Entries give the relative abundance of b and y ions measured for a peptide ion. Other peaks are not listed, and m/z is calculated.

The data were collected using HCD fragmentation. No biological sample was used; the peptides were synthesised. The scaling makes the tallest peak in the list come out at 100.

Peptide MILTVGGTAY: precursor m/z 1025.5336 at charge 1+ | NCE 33
245.132=100% "b2+"
459.264=38% "b4+"
358.216=36% "b3+"
253.118=9% "y2+"
567.277=6% "y6+"
182.081=4% "y1+"
558.332=3% "b5+"
468.209=3% "y5+"
354.166=3% "y3+"
615.353=3% "b6+"
668.325=1% "y7+"
411.187=1% "y4+"
672.375=1% "b7+"
773.423=1% "b8+"
781.409=1% "y8+"
844.460=1% "b9+"

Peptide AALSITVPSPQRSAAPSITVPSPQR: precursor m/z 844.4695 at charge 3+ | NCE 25
938.505=100% "y18++"
1038.563=29% "y20++"
584.315=15% "y5+"
988.040=11% "y19++"
343.198=7% "b4+"
1138.621=7% "y22++"
1081.600=6% "y10+"
1095.105=6% "y21++"
541.304=6% "y10++"
784.431=5% "y7+"
256.166=4% "b3+"
1450.801=3% "b15+"
557.329=3% "b6+"
456.282=3% "b5+"
656.398=3% "b7+"
846.463=2% "y16++"
889.979=2% "y17++"
683.383=2% "y6+"
143.081=2% "b2+"
576.822=2% "y11++"
897.515=1% "y8+"
984.547=1% "y9+"
1152.637=1% "y11+"
1379.764=1% "b14+"
725.904=1% "b15++"
400.230=1% "y3+"
175.119=1% "y1+"
733.907=1% "y14++"
1195.164=1% "y23++"
690.386=1% "b14++"
292.661=1% "y5++"
925.013=1% "b19++"
487.262=1% "y4+"
303.178=1% "y2+"

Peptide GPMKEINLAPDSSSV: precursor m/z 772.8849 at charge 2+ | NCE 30
591.262=100% "y6+"
954.508=81% "b9+"
662.299=29% "y7+"
883.471=25% "b8+"
205.118=18% "y2+"
656.344=14% "b6+"
770.387=10% "b7+"
543.260=7% "b5+"
414.217=7% "b4+"
1253.620=4% "b12+"
379.182=3% "y4+"
1340.651=3% "b13+"
1166.587=3% "b11+"
118.086=3% "y1+"
155.081=3% "b2+"
286.122=2% "b3+"
292.150=2% "y3+"
775.383=2% "y8+"
477.758=2% "b9++"
889.426=2% "y9+"
714.345=1% "b14++"
494.209=1% "y5+"
627.313=1% "b12++"
385.697=1% "b7++"

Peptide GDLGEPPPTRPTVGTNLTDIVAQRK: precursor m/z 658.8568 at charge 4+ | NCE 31
721.074=100% "y20+++"
688.724=32% "y19+++"
984.055=24% "y18++"
1032.582=17% "y19++"
930.537=12% "y8+"
472.204=11% "b5+"
601.378=11% "y5+"
502.310=9% "y4+"
829.489=9% "y7+"
658.370=9% "y12++"
656.373=7% "y18+++"
714.462=7% "y6+"
343.161=6% "b4+"
147.113=6% "y1+"
286.140=6% "b3+"
758.428=4% "y14++"
357.735=3% "y6++"
783.096=3% "y22+++"
1081.108=3% "y20++"
465.772=3% "y8++"
902.465=2% "b18++"
173.056=2% "b2+"
579.336=2% "y10++"
431.272=2% "y3+"
303.214=2% "y2+"
301.193=2% "y5++"
1043.621=1% "y9+"

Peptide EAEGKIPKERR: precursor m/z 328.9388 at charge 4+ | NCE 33
343.209=100% "y5++"
399.751=23% "y6++"
175.119=20% "y1+"
294.682=9% "y4++"
492.309=8% "y8++"
331.220=6% "y2+"
685.410=6% "y5+"
460.263=4% "y3+"
588.358=4% "y4+"
166.114=4% "y2++"
328.542=2% "y8+++"
201.087=1% "b2+"
230.635=1% "y3++"
229.142=1% "y5+++"

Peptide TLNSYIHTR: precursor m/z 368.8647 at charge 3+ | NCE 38
413.226=100% "y3+"
175.119=92% "y1+"
526.310=80% "y4+"
276.167=45% "y2+"
689.373=40% "y5+"
207.116=30% "y3++"
776.405=19% "y6+"
215.139=11% "b2+"
890.448=9% "y7+"
263.658=8% "y4++"

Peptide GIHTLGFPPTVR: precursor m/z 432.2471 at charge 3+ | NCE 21
285.174=100% "y5++"
472.288=69% "y4+"
726.393=45% "b7+"
569.341=35% "y5+"
412.227=11% "b8++"
579.325=10% "b6+"
363.700=6% "b7++"
375.235=4% "y3+"
236.648=2% "y4++"
522.303=2% "b5+"
409.219=2% "b4+"
175.119=1% "y1+"

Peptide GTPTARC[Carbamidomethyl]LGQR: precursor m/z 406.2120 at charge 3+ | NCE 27
529.780=100% "y9++"
481.253=49% "y8++"
430.730=14% "y7++"
159.076=7% "b2+"
521.759=4% "b10++"
175.119=4% "y1+"
360.199=2% "y3+"
633.314=2% "y5+"
473.283=1% "y4+"

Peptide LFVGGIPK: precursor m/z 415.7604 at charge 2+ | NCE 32
244.166=100% "y2+"
570.361=24% "y6+"
261.160=18% "b2+"
471.293=16% "y5+"
147.113=15% "y1+"
717.429=7% "y7+"
474.271=2% "b5+"
414.271=1% "y4+"
357.250=1% "y3+"
285.684=1% "y6++"
417.250=1% "b4+"

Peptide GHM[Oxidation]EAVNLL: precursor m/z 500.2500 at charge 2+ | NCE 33
755.314=100% "b7+"
542.203=94% "b5+"
641.271=72% "b6+"
132.102=35% "y1+"
245.186=30% "y2+"
471.166=30% "b4+"
342.123=20% "b3+"
195.088=17% "b2+"
271.605=14% "b5++"
868.398=10% "b8+"
321.139=7% "b6++"
434.703=6% "b8++"
805.412=3% "y7+"
378.161=3% "b7++"
359.229=1% "y3+"

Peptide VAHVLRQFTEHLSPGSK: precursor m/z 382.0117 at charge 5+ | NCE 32
388.219=100% "y4+"
147.113=81% "y1+"
291.166=56% "y3+"
475.251=55% "y5+"
234.145=50% "y2+"
308.172=43% "b3+"
588.335=26% "y6+"
533.626=26% "y14+++"
194.613=26% "y4++"
591.325=21% "b10++"
659.854=18% "b11++"
1181.643=14% "b10+"
440.239=14% "b11+++"
171.113=14% "b2+"
338.716=10% "b6++"
725.394=9% "y7+"
363.201=9% "y7++"
579.313=9% "y15+++"
526.804=8% "b9++"
500.604=8% "y13+++"
506.944=7% "b13+++"
462.909=6% "y12+++"
587.313=6% "b16+++"

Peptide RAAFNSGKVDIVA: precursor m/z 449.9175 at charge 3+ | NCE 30
523.773=100% "b10++"
580.315=34% "b11++"
466.259=23% "b9++"
704.347=20% "b7+"
560.294=17% "b5+"
832.442=13% "b8+"
189.123=10% "y2+"
647.326=10% "b6+"
446.251=9% "b4+"
299.183=7% "b3+"
416.725=6% "b8++"
931.511=6% "b9+"
1046.538=4% "b10+"
417.234=3% "y4+"
629.849=1% "b12++"
228.146=1% "b2+"

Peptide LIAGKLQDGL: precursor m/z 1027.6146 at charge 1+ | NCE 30
596.413=100% "b6+"
483.329=60% "b5+"
801.446=57% "y8+"
839.499=52% "b8+"
724.472=44% "b7+"
730.409=34% "y7+"
227.175=32% "b2+"
355.234=22% "b4+"
298.213=20% "b3+"
673.388=19% "y6+"
896.520=9% "b9+"
432.209=9% "y4+"
914.531=8% "y9+"
545.293=5% "y5+"